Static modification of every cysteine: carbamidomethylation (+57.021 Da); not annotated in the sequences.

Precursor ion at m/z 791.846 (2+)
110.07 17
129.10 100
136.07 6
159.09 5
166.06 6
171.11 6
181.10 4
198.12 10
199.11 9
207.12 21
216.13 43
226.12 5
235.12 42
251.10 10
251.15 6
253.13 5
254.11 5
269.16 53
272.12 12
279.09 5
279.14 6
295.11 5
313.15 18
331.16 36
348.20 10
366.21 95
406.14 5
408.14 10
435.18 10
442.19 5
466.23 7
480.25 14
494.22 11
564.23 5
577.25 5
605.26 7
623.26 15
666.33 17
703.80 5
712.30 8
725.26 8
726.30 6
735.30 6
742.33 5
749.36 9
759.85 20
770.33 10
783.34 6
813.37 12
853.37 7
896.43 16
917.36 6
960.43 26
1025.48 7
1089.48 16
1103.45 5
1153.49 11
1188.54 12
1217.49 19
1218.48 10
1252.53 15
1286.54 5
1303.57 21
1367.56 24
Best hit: SKDYEFM[Oxidation]WNPHL [99%]
Modified residues: oxidation on M7
Intensity explained: 75%
Bond coverage: 10 of 11
Species: Homo sapiens
Precursor neutral mass: 1581.677 Da
Order not fixed by the main ion series: S1-K2
Ions assigned: imm(H) 110.07, imm(Y) 136.07, imm(W) 159.09, b2-H2O 198.12, b2-NH3 199.11, int(PH-CO) 207.12, b2 216.13, int(PH) 235.12, int(DY-CO) 251.10, y2-H2O 251.15, y2 269.16, int(DY) 279.09, int(FM[Oxidation]) 295.11, b3-H2O 313.15, b3 331.16, y3-H2O 348.20, y3 366.21, int(DYE) 408.14, a4 466.23, y4 480.25, b4 494.22, b5-H2O 605.26, b5 623.26, y5 666.33, b11^2 726.30, a6 742.33, y6-CH4SO 749.36, precursor-CH4SO^2 759.85, b6 770.33, y6 813.37, b7-CH4SO 853.37, y7-CH4SO 896.43, b7 917.36, y7 960.43, y8-CH4SO 1025.48, y8 1089.48, b9-CH4SO 1153.49, y9-CH4SO 1188.54, b9 1217.49, y9 1252.53, y10-CH4SO 1303.57, y10 1367.56

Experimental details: This sample is of Homo sapiens origin. Fragmentation: HCD.